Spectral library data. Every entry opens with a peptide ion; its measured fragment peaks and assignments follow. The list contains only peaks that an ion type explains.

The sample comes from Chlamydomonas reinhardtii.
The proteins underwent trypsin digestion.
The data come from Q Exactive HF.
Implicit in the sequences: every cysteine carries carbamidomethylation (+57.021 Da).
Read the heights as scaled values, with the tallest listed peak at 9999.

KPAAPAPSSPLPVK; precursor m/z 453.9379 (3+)
129.102 = 1206 [y1-H2O]
130.086 = 462 [y1-NH3]
147.113 = 684 [y1]
240.134 = 911 [internal PAA]
297.192 = 490 [b3]
343.234 = 4675 [y3]
368.230 = 6363 [b4]
408.224 = 756 [internal PAAPA]
412.748 = 644 [y8^2]
456.319 = 623 [y4]
482.264 = 769 [internal PSSPL]
508.324 = 1337 [a6]
518.303 = 646 [b6-H2O]
536.319 = 9999 [b6]
553.375 = 3053 [y5]
640.401 = 2689 [y6]
702.397 = 765 [b8-H2O]
727.434 = 6063 [y7]
806.472 = 1145 [y8-H2O]
824.486 = 3307 [y8]
P(correct): 99%

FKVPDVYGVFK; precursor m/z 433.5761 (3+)
120.081 = 2885 [imm. F]
130.086 = 762 [y1-NH3]
136.076 = 4303 [imm. Y]
147.113 = 1407 [y1]
276.172 = 3482 [b2]
294.183 = 7743 [y2]
312.154 = 1761 [internal VPD]
320.161 = 1449 [internal VYG]
375.238 = 5678 [b3]
440.248 = 2806 [internal KVPD]
450.270 = 9999 [y4]
587.316 = 5247 [b5]
613.329 = 5173 [y5]
P(correct): 99%